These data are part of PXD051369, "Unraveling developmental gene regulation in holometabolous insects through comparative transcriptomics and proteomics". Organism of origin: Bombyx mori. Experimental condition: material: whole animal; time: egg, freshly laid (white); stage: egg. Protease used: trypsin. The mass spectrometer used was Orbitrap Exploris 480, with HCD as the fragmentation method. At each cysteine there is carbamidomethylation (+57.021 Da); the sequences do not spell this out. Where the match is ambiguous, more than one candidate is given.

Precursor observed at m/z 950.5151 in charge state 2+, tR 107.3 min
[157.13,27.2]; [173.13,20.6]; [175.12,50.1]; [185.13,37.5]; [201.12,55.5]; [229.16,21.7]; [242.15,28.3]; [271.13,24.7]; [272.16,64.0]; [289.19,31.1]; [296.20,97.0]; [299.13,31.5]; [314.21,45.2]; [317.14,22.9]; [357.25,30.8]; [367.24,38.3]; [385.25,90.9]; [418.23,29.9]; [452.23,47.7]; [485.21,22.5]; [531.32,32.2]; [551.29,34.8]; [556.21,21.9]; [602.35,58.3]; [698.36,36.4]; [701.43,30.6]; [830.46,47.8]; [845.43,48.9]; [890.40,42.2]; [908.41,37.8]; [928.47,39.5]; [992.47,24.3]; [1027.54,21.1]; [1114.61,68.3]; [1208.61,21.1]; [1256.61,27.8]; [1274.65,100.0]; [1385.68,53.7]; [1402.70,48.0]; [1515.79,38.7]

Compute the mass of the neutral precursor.
1899.016 Da; that is (m/z − 1.00728) times 2.

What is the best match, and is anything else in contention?
LSLALQCGNIEVALEAAK
Conf.: confident
Next best: none in contention

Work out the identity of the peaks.
  157.13 int. LA-CO
  173.13 a2
  185.13 int. LA
  201.12 b2
  242.15 int. LQ
  272.16 y3-NH3
  296.20 b3-H2O
  314.21 b3
  357.25 a4
  367.24 b4-H2O
  385.25 b4
  418.23 y4
  531.32 y5
  602.35 y6
  701.43 y7
  830.46 y8
  1114.61 y11
  1274.65 y12
  1385.68 y13-NH3
  1402.70 y13
  1515.79 y14

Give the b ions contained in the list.
b2, b3 and b4.